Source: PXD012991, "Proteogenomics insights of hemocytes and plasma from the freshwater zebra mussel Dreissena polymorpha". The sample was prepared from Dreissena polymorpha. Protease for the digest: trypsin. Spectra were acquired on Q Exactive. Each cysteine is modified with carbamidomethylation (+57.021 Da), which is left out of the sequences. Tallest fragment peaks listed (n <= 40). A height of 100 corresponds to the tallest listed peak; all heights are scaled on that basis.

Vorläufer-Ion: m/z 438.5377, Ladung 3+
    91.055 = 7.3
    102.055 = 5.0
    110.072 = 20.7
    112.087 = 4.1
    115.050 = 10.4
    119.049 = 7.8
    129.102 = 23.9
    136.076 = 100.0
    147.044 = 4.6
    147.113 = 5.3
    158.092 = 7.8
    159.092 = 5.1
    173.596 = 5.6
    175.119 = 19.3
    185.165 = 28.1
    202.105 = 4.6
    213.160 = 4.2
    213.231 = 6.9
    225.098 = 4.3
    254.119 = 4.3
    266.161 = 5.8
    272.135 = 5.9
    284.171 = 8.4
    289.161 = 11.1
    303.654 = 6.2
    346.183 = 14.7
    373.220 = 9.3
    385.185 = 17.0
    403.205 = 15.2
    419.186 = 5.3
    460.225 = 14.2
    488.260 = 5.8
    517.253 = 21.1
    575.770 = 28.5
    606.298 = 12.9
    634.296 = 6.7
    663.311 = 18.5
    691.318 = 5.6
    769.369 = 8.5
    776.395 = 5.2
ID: RDNSFQYNNR
Chance of being right: 90%
Molecular formula: C54H80N20O19; Calculated monoisotopic mass: 1312.5909 Da; Mass error: +0.3 ppm; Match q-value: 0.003; Taxon: Dreissena polymorpha; Precursor neutral mass: 1312.591 Da
Ions assigned:
immonium Y	136.076
y1	175.119
y3	403.205
y2	289.161
y1-NH3	158.092
b2	272.135
y3++	202.105
immonium R-NH3	112.087